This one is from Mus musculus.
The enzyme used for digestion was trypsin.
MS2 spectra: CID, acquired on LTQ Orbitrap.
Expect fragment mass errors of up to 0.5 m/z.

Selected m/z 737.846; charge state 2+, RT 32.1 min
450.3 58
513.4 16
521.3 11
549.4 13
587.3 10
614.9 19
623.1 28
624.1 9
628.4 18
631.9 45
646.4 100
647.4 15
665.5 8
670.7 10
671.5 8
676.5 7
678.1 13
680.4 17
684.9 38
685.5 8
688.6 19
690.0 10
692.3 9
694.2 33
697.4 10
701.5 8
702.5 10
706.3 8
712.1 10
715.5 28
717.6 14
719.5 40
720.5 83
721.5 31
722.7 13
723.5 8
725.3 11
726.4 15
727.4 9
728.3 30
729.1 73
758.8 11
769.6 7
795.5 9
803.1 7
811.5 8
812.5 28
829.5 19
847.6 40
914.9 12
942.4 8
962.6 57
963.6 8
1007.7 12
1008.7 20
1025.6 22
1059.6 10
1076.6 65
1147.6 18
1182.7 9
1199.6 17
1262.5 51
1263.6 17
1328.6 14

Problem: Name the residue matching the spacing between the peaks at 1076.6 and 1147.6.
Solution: Gap: 71.0 | Match: alanine (A) | Residue mass: 71.0

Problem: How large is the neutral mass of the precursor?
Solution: 1473.677 Da, found by subtracting 1.00728 from the m/z and multiplying the difference by 2.

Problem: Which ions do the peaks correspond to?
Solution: y5 (646.4), precursor-H2O 2+ (729.1), y9 (1076.6), y3 (450.3), y8 (962.6), y11 (1262.5), y11 2+ (631.9), y7 (847.6), b8-NH3 (812.5), b10 (1025.6), y12 2+ (688.6), b8 (829.5), b6 (628.4), y10 (1147.6), b11 (1199.6), y11 M+1 (1263.6), b5 (513.4), y5 M+1 (647.4), b12 (1328.6), y4 (549.4), b7-NH3 (725.3), y9-NH3 (1059.6), b11-NH3 (1182.7), y8 M+1 (963.6), b8-H2O (811.5)

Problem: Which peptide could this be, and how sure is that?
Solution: VLDANDNSPVC[Propionamide]EK
Assignment confidence: 90%

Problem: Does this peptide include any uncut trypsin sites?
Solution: No.